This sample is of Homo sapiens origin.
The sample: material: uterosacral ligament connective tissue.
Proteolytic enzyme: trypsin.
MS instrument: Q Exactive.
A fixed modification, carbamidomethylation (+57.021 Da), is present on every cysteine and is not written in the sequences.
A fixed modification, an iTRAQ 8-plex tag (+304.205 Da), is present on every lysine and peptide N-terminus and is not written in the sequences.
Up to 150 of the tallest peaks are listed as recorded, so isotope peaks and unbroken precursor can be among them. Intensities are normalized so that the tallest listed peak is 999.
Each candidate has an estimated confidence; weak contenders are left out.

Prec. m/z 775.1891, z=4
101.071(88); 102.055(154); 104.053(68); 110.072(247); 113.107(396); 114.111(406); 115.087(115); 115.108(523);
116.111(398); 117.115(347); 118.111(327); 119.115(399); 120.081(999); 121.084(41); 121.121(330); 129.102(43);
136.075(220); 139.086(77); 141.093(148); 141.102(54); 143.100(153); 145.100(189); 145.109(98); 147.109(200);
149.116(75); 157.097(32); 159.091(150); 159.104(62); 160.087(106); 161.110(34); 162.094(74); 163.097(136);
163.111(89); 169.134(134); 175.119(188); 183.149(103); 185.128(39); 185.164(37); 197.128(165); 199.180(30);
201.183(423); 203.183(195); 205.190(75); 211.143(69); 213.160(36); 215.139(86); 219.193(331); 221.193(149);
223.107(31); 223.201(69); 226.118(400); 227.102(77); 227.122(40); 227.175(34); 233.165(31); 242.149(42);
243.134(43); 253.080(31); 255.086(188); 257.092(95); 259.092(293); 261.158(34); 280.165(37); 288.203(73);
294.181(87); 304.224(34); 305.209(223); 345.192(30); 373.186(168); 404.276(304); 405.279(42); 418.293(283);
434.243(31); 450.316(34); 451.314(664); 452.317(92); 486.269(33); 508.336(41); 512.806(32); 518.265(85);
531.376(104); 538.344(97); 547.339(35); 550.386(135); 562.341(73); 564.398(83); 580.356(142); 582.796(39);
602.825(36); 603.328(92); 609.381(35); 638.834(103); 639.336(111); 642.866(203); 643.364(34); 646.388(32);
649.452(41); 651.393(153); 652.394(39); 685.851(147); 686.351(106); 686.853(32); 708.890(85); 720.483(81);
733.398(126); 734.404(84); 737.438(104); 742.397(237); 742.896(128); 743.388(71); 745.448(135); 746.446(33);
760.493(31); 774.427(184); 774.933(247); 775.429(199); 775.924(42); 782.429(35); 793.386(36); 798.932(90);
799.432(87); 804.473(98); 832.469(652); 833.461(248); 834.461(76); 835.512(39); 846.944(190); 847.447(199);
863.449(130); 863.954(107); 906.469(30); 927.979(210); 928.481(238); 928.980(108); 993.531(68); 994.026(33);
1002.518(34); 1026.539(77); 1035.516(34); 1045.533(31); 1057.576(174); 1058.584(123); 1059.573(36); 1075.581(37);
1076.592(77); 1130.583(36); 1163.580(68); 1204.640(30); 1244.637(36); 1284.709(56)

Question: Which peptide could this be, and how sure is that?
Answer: AWRDPDEPVLLEEPVVLALAEK
How sure: 99%

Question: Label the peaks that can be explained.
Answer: 451.314 y1; 115.108 tag reporter; 114.111 tag reporter; 119.115 tag reporter; 116.111 tag reporter; 113.107 tag reporter; 117.115 tag reporter; 121.121 tag reporter; 118.111 tag reporter; 833.461 b4; 928.481 b13++ isotope; 742.397 b10++; 305.209 tag ion; 927.979 b13++; 102.055 immonium E; 651.393 y3; 159.091 immonium W; 685.851 b9++; 580.356 y2; 863.449 b12++; 742.896 b10++ isotope; 733.398 b10-H2O++; 928.980 b13++ 2nd isotope; 863.954 b12++ isotope; 686.351 b9++ isotope; 452.317 y1 isotope; 798.932 b11++; 799.432 b11++ isotope; 834.461 b4 isotope; 562.341 y2-H2O; 652.394 y3 isotope; 835.512 y5; 1075.581 b16++; 686.853 b9++ 2nd isotope; 1045.533 b6

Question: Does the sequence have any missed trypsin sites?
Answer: 1; cleavage was missed after R3.

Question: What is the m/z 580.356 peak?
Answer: Ion y2 is the peak at m/z 580.356: the last 2 residues (EK), charge 1+.